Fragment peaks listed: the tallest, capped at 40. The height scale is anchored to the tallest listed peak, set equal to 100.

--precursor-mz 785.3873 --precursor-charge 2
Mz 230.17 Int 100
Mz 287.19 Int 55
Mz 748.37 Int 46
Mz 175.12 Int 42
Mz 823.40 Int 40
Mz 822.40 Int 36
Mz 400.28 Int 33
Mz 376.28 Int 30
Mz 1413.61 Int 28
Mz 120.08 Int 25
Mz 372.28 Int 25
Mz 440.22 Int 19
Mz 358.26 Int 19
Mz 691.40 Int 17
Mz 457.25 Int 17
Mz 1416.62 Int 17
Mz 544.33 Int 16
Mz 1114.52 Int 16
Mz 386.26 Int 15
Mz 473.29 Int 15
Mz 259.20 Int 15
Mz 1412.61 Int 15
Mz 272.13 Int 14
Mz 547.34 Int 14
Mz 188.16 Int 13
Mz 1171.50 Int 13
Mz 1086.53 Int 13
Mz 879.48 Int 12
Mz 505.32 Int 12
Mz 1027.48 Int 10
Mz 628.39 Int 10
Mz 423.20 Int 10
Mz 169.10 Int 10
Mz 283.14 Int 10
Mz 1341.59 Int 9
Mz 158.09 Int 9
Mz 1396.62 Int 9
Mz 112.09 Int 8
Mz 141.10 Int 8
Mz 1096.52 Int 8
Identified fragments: 175.12 -> y1 | 457.25 -> y4 | 748.37 -> y7 | 287.19 -> b1 | 400.28 -> b2 | 547.34 -> b3 | 822.40 -> b5 | 158.09 -> y1-NH3 | 272.13 -> y2-NH3 | 440.22 -> y4-NH3 | 423.20 -> y8-H2O++ | 259.20 -> a1 | 372.28 -> a2 | 141.10 -> internal PA-CO | 169.10 -> internal PA | 283.14 -> internal PAN | 112.09 -> imm(R-NH3) | 120.08 -> imm(F) | 230.17 -> intact tag
Peptide candidates:
  [TMT6plex]-GLFC[Carbamidomethyl]DFGSPANR (very high)
Molecular formula: C66[13C]4H105N18[15N]O20S; Explained intensity: 60%; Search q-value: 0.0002; From protein: CCN family member 2 (Ccn2, P29268); Location: 78-89; Organism: Mus musculus; Neutral mass: 1568.760 Da
Apparently also in the isolation window: [TMT6plex]-GVSAFSTWEK[TMT6plex], charge 2, m/z 785.44; its peaks: 376.28 -> y1 | 386.26 -> b2 | 473.29 -> b3 | 505.32 -> y2 | 544.33 -> b4 | 691.40 -> b5 | 879.48 -> b7

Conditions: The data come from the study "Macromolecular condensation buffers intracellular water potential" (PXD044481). The sample was taken from Mus musculus. The sample: material: primary lung fibroblasts; tmt channels: control, hypoosmotic, hyperosmotic, low temperature, high temperature (duplicates) mixed in one run. The enzyme used for digestion was trypsin. The fragmentation method was HCD, and the measurements were made on Q Exactive.